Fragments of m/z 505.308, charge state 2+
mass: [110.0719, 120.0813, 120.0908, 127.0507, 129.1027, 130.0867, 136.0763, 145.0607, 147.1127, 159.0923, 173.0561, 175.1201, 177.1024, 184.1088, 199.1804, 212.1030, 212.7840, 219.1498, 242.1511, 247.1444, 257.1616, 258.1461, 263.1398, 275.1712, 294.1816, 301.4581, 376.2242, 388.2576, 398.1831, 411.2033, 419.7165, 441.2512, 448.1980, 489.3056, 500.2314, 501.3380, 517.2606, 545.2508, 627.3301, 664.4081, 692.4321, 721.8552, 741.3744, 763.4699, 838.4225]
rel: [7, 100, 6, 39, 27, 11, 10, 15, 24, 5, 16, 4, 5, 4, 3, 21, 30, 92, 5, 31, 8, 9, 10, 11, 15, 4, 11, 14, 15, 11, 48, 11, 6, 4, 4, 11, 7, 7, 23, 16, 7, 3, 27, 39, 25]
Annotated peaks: y1 at 147.1127 | y2 at 275.1712 | y3 at 388.2576 | y4 at 501.3380 | y5 at 664.4081 | y6 at 763.4699 | b2 at 247.1444 | y1-H2O at 129.1027 | y1-NH3 at 130.0867 | y2-H2O at 257.1616 | y2-NH3 at 258.1461 | a2 at 219.1498 | internal-LQ at 242.1511 | internal-VY at 263.1398 | internal-VYL at 376.2242 | internal-VYLL at 489.3056 | immonium F at 120.0813 | immonium Y at 136.0763
Proposed sequence: FVVYLLQK
Estimated confidence: near certain
Runners-up: n/a
Elemental formula: C51H80N10O11
Intensity explained: 54%
Species: Danio rerio
Neutral mass: 1008.601 Da
Likely interfering peptide: GDPNWFFK (2+), giving b2 at 173.0561 | y2 at 294.1816 | y3 at 441.2512 | y4 at 627.3301 | y5 at 741.3744 | y6 at 838.4225

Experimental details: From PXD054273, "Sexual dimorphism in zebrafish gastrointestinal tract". Taxonomy: Danio rerio. Experimental condition: material: gastrointestinal tract. Protein digestion was performed with trypsin. The instrument in this experiment was Q Exactive HF; ions were fragmented by HCD.